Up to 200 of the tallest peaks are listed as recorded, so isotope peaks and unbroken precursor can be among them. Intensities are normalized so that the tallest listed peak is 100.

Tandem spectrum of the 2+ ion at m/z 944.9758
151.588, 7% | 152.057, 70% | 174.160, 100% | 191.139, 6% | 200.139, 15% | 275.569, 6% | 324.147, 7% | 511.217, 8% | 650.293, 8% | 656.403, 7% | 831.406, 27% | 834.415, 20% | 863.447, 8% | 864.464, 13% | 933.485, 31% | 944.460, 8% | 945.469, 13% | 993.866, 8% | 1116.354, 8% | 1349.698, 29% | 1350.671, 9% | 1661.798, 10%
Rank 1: NLPSQSESLVLADTMQR
Certainty: 90%
Could also be: none in contention
Theoretical neutral mass: 1887.9360 Da
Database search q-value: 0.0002
Organism: Caenorhabditis elegans
Residues whose order the peaks leave open: N1-L2, P3-Q5, S6-L9, L11-A12, D13-R17
Annotated peaks: 200.139 (a2) | 650.293 (y5) | 831.406 (y15^2+) | 834.415 (y7) | 933.485 (y8) | 1349.698 (y12) | 1661.798 (y15)

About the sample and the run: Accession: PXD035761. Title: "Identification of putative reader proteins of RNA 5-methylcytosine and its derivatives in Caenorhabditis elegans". The sample analysed here came from Caenorhabditis elegans. The peptides result from digestion with trypsin. Data were collected on Q Exactive. Processing: isotope clusters collapsed and converted to charge 1; other peaks left as measured.